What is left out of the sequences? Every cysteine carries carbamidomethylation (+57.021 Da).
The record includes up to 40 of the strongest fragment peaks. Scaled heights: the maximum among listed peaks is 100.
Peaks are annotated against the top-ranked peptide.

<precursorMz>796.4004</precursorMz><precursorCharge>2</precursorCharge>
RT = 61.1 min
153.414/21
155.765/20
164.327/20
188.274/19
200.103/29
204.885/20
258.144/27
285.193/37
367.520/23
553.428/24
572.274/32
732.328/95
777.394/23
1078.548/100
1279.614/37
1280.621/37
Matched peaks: 1078.548 y9 | 1279.614 y11 +SN | 200.103 b3 +AAG | 258.144 int. GIS | 1280.621 y11 M+1
Peptide matches:
- AAGISNPEGIEYDKK - 0.60

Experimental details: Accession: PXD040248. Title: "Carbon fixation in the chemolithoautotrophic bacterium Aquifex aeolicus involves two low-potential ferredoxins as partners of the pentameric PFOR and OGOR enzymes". Material from Aquifex aeolicus was analysed. Sample conditions: strain: VF5; material: cells; medium: SME mineral medium with thiosulfate under H2/CO2; time: late exponential phase; extract: total protein extract (5% SDS), S-Trap digestion. The sample was digested using trypsin. MS instrument: Q Exactive | fragmentation: HCD.